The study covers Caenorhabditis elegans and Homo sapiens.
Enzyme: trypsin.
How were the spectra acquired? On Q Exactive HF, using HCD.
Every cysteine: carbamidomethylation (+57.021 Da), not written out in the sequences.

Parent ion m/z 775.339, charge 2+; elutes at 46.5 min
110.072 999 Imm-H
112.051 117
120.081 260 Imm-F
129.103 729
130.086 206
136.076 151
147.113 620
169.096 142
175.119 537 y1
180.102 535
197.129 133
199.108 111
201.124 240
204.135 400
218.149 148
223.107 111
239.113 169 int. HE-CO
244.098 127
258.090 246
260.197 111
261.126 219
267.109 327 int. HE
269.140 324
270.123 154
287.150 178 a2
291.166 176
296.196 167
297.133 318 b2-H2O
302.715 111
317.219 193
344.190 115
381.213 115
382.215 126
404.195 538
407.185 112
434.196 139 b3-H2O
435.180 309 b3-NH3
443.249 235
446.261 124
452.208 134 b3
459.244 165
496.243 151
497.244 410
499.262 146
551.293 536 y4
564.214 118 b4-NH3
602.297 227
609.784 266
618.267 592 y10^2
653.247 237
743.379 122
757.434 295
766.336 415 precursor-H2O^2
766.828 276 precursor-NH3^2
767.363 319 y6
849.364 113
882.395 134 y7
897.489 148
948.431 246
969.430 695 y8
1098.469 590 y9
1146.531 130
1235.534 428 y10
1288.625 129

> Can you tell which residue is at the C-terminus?
Arginine (R)

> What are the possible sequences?
1) QWHESDTDFQTR 0.99

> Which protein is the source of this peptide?
TBC1 domain family member 15 (tbc-14, A0A164D380, Caenorhabditis elegans), residues 341 to 352.

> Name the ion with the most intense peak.
m/z: 110.072 | Ion: Imm-H | Description: the immonium ion of histidine